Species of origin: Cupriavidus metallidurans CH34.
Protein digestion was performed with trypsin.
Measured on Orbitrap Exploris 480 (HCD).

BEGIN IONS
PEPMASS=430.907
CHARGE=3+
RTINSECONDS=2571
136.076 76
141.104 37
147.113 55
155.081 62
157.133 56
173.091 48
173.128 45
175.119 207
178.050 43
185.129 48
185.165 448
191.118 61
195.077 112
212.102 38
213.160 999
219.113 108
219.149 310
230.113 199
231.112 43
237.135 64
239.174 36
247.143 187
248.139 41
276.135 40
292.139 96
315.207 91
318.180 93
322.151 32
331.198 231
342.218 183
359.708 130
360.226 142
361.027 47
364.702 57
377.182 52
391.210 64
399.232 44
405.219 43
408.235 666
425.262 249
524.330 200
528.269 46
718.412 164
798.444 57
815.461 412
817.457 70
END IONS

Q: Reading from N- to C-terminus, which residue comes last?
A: R = arginine.

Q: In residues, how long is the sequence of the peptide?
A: 11 residues in total.

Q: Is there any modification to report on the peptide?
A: No, nothing to report.

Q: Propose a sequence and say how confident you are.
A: TQFVPGHVHLR (near certain)

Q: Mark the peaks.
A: 175.119 y1, 212.102 b2-H2O, 230.113 b2, 292.139 int(PGH), 331.198 y5++, 359.708 y6++, 377.182 b3, 391.210 int(VPGH), 408.235 y7++, 425.262 y3, 524.330 y4, 528.269 int(PGHVH), 718.412 y6, 815.461 y7

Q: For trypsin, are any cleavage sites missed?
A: None were missed.

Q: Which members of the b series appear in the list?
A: b2 and b3.

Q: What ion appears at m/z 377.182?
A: At m/z 377.182: b3, corresponding to the first 3 residues (TQF), charge 1+.